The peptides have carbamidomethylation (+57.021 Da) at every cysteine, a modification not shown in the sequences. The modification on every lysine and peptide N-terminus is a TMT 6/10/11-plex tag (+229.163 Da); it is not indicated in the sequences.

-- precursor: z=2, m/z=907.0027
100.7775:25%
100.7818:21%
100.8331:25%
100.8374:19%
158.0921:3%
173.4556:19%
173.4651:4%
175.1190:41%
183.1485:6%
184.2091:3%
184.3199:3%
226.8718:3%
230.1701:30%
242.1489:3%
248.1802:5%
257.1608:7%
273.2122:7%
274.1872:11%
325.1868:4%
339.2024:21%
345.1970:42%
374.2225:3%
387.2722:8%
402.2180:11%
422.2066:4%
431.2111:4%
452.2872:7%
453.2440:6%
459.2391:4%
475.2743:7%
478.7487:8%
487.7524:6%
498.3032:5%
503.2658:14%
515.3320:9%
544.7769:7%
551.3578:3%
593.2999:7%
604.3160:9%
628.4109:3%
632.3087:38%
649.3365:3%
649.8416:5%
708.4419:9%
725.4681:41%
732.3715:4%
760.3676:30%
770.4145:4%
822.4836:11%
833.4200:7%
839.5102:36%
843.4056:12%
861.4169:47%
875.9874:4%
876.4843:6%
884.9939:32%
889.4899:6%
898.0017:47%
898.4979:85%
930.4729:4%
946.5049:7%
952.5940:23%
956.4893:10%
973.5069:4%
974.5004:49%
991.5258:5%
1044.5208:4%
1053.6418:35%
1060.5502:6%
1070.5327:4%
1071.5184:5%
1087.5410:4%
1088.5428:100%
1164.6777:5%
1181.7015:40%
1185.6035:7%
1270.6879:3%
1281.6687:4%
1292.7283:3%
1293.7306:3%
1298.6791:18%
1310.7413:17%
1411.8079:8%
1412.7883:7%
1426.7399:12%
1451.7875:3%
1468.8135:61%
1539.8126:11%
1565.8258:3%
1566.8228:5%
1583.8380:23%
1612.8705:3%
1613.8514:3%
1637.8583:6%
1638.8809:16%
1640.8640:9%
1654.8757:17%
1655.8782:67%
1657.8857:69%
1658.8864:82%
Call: DGTEQTINPIQIVR (firm)
Modified residues: only the fixed ones | Formula: C75[13C]4H134N21[15N]O26 | Monoisotopic mass: 1811.9944 Da | Mass error: -2.0 ppm | Bond coverage: 13 of 13 | Species: Homo sapiens | Neutral mass: 1811.991 Da
Fragment annotation: 158.09 is y1-NH3 | 175.12 is y1 | 230.17 is whole tag | 242.15 is internal-IQ | 257.16 is y2-NH3 | 274.19 is y2 | 325.19 is internal-INP | 339.20 is internal-PIQ | 345.20 is b1 | 374.22 is a2 | 387.27 is y3 | 402.22 is b2 | 452.29 is internal-PIQI | 453.24 is internal-NPIQ | 475.27 is a3 | 498.30 is y4-NH3 | 503.27 is b3 | 515.33 is y4 | 551.36 is internal-PIQIV | 604.32 is a4 | 628.41 is y5 | 632.31 is b4 | 708.44 is y6-NH3 | 725.47 is y6 | 732.37 is a5 | 760.37 is b5 | 822.48 is y7-NH3 | 833.42 is a6 | 839.51 is y7 | 843.41 is b6-H2O | 861.42 is b6 | 898.00 is precursor-H2O^2 | 898.50 is precursor-NH3^2 | 946.50 is a7 | 952.59 is y8 | 956.49 is b7-H2O | 974.50 is b7 | 1053.64 is y9 | 1060.55 is a8 | 1070.53 is b8-H2O | 1071.52 is b8-NH3 | 1088.54 is b8 | 1164.68 is y10-NH3 | 1181.70 is y10 | 1185.60 is b9 | 1270.69 is a10 | 1292.73 is y11-H2O | 1293.73 is y11-H2O isotope | 1298.68 is b10 | 1310.74 is y11 | 1426.74 is b11 | 1451.79 is y13-NH3 | 1468.81 is y13 | 1539.81 is b12 | 1638.88 is b13

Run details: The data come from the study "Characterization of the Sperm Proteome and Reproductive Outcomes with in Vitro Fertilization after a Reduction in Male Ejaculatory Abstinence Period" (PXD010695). The biological material was derived from Homo sapiens. Experimental condition: material: sperm from semen; clinical group: normal. Protein cleavage by trypsin. Data were collected with HCD fragmentation on Orbitrap Fusion.